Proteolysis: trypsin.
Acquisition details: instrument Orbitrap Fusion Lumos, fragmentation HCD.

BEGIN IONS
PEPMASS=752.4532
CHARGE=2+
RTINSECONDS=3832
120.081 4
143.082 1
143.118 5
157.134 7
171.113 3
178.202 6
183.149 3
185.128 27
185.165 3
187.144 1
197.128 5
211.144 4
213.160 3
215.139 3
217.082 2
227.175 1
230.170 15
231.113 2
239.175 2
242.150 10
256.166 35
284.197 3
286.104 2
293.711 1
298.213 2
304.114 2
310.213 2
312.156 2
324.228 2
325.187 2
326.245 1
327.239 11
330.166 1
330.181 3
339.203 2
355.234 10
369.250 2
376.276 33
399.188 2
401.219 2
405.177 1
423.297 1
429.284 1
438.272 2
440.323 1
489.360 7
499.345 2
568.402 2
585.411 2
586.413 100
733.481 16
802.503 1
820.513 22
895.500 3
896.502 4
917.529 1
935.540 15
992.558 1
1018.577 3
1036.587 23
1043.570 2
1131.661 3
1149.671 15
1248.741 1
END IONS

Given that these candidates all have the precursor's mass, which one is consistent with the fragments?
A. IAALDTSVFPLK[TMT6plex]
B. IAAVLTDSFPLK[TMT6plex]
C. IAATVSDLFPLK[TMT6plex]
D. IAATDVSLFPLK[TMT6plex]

The answer is B. Match counts for b and y ions: 8 for A, 12 for B, 7 for C and 7 for D.

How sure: confident
Peaks accounted for:
immonium F 120.08
int(AA) 143.08
int(AV-CO) 143.12
a2 157.13
int(AV) 171.11
int(PL-CO) 183.15
b2 185.13
int(VL-CO) 185.17
int(LT-CO) 187.14
int(LT-H2O) 197.13
int(PL) 211.14
int(VL) 213.16
int(LT) 215.14
int(TD) 217.08
whole tag 230.17
int(AAV) 242.15
b3 256.17
int(AVL) 284.20
int(TDS-H2O) 286.10
int(TDS) 304.11
int(LTD-H2O) 312.16
a4 327.24
int(LTD) 330.17
b4 355.23
y1 376.28
y2 489.36
y3-H2O 568.40
y3 586.41
y4 733.48
y5-H2O 802.50
y5 820.51
y6-H2O 917.53
y6 935.54
y7-H2O 1018.58
y7 1036.59
y8-H2O 1131.66
y8 1149.67
y9 1248.74